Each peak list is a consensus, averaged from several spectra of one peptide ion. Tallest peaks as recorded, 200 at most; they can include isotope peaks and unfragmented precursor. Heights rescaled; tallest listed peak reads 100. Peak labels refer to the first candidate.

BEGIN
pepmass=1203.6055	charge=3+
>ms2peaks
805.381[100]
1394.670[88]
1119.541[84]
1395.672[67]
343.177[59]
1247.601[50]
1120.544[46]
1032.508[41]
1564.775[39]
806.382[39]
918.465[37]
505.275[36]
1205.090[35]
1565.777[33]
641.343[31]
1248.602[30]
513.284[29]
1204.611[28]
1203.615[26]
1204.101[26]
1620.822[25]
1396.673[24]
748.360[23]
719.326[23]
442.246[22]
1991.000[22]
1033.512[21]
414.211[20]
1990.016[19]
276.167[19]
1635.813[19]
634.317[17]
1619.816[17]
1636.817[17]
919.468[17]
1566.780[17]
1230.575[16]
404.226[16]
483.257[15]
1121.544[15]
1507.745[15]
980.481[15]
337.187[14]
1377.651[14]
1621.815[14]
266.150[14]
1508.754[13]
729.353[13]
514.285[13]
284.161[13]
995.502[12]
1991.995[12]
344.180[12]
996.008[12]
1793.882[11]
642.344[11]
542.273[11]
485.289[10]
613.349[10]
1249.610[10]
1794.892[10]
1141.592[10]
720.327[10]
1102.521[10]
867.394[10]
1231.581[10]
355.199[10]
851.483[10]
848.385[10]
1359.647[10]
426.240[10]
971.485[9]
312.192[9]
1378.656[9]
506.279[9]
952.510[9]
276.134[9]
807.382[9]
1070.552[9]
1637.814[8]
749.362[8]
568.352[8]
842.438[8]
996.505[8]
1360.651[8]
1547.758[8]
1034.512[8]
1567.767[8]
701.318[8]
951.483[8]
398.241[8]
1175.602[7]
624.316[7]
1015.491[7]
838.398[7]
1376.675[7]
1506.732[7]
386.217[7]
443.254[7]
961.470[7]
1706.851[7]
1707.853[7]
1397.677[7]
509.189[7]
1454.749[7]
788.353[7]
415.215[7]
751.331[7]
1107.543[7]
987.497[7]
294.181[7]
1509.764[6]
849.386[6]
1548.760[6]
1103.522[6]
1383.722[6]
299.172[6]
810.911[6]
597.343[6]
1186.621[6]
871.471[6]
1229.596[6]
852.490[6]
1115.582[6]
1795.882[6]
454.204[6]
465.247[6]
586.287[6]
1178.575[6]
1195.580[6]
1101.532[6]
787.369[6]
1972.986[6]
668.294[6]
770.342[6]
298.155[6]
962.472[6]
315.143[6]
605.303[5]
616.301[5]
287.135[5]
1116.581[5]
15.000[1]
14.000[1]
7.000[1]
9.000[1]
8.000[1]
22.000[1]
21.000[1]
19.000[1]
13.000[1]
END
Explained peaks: 266.15 int. PVS-H2O | 276.13 int. FQ | 276.17 y2 | 284.16 int. PVS | 287.14 int. SAAG | 294.18 int. PIT-H2O | 299.17 int. VAQ | 312.19 int. PIT | 343.18 b3 | 344.18 b3 iso1 | 355.20 int. PVSA | 386.22 y3-H2O | 398.24 int. VVAQ | 404.23 y3 | 426.24 int. PVSAA | 442.25 b4 | 443.25 b4 iso1 | 483.26 int. PVSAAG | 485.29 a5 | 505.28 y4 | 506.28 y4 iso1 | 509.19 int. TYED | 513.28 b5 | 514.29 b5 iso1 | 613.35 a6 | 616.30 y5-H2O | 634.32 y5 | 641.34 b6 | 642.34 b6 iso1 | 719.33 int. PITYED | 720.33 int. PITYED iso1 | 748.36 y6 | 749.36 y6 iso1 | 787.37 y7-H2O | 788.35 y7-NH3 | 805.38 y7 | 806.38 y7 iso1 | 807.38 y7 iso2 | 851.48 b8 | 852.49 b8 iso1 | 918.47 y8 | 919.47 y8 iso1 | 995.50 y19^2 | 996.01 y19^2 iso1 | 996.51 y19^2 iso2 | 1015.49 y9-NH3 | 1032.51 y9 | 1033.51 y9 iso1 | 1034.51 y9 iso2 | 1101.53 y10-H2O | 1102.52 y10-NH3 | 1103.52 y10-NH3 iso1 | 1115.58 b10 | 1116.58 b10 iso1 | 1119.54 y10 | 1120.54 y10 iso1 | 1121.54 y10 iso2 | 1203.62 p^3 | 1229.60 y11-H2O | 1230.58 y11-NH3 | 1231.58 y11-NH3 iso1 | 1247.60 y11 | 1248.60 y11 iso1 | 1249.61 y11 iso2 | 1377.65 y12-NH3 | 1378.66 y12-NH3 iso1 | 1394.67 y12 | 1395.67 y12 iso1 | 1396.67 y12 iso2 | 1397.68 y12 iso3 | 1506.73 b13 | 1507.75 y13 | 1508.75 y13 iso1 | 1509.76 y13 iso2 | 1547.76 y14-NH3 | 1548.76 y14-NH3 iso1 | 1564.78 y14 | 1565.78 y14 iso1 | 1566.78 y14 iso2 | 1567.77 y14 iso3 | 1619.82 b14 | 1620.82 b14 iso1 | 1621.82 b14 iso2 | 1635.81 y15 | 1636.82 y15 iso1 | 1637.81 y15 iso2 | 1706.85 y16 | 1707.85 y16 iso1 | 1793.88 y17 | 1794.89 y17 iso1 | 1795.88 y17 iso2 | 1972.99 y19-NH3 | 1990.02 y19 | 1991.00 y19 iso1 | 1992.00 y19 iso2
Ranking:
  GWVVAQPITYEDFLPVSAAGIFQSNLGNETQTR	99%
Modified residues: none
Share of listed intensity explained: 80%
Cleavages seen: 24 of 32
From protein: 2-oxoadipate dioxygenase/decarboxylase (ydcJ, P76097)
Protein positions: 376-408
Species: Escherichia coli
Stretches of unproven order: G1-V3, P7-I8, T9-Y10, E11-F13, P15-V16, T32-R33

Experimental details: The sample is from Escherichia coli. Fragmentation method: HCD.